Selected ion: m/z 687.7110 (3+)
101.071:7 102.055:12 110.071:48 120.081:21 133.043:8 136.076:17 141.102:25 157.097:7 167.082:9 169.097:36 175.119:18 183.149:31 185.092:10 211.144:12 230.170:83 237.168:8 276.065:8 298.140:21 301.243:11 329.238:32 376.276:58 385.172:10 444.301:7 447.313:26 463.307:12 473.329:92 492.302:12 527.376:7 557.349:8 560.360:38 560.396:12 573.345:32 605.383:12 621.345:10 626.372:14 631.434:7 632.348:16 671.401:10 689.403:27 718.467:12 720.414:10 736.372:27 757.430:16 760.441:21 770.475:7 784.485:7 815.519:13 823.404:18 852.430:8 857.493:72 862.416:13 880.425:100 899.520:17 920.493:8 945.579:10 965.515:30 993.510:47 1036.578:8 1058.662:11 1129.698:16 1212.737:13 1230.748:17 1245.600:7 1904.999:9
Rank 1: [TMT6plex]-VVEEAPSIFLDAETRR
Confidence: 85%
Precursor mass error: +0.3 ppm; Cleavages seen: 5 of 15; From protein: Propionyl-CoA carboxylase alpha chain, mitochondrial (PCCA, P05165); Location: 299-314; Organism: Homo sapiens; Neutral mass: 2060.111 Da
Annotation: 102.055 -> imm. E, 120.081 -> imm. F, 175.119 -> y(1), 230.170 -> intact tag, 301.243 -> a(1), 329.238 -> b(1), 557.349 -> b(3), 632.348 -> y(5), 757.430 -> b(5), 1036.578 -> b(8)-H2O

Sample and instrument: Material from Homo sapiens was analysed. Recorded for this sample: material: esophageal biopsy; multiplexed: Barrett's esophagus, paired adjacent normal and non-Barrett's control biopsies. Proteins were digested with trypsin. Which instrument? Q Exactive HF-X. Note that fragments of known charge are reported as if singly charged.